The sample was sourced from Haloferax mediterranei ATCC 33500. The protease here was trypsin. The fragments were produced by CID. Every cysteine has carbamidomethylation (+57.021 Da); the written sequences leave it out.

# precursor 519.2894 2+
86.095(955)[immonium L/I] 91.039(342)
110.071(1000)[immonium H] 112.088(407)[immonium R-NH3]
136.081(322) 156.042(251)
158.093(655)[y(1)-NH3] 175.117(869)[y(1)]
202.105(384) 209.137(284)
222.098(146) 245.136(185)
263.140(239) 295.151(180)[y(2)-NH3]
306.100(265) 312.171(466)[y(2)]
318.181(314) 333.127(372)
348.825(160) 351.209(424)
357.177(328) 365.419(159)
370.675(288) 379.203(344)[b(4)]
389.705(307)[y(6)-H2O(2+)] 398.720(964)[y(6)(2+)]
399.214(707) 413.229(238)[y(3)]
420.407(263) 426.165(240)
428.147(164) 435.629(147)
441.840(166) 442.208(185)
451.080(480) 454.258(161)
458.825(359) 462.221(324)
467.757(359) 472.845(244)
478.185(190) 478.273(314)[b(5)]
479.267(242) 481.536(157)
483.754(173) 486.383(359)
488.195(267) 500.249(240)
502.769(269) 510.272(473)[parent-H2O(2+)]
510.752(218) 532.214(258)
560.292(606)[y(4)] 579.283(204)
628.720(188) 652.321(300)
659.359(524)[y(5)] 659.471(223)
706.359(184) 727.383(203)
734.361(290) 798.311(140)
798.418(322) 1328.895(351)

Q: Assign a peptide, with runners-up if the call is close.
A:
#1 AGLHVFTHR (confidence 0.99)

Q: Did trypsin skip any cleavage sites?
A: Zero missed sites.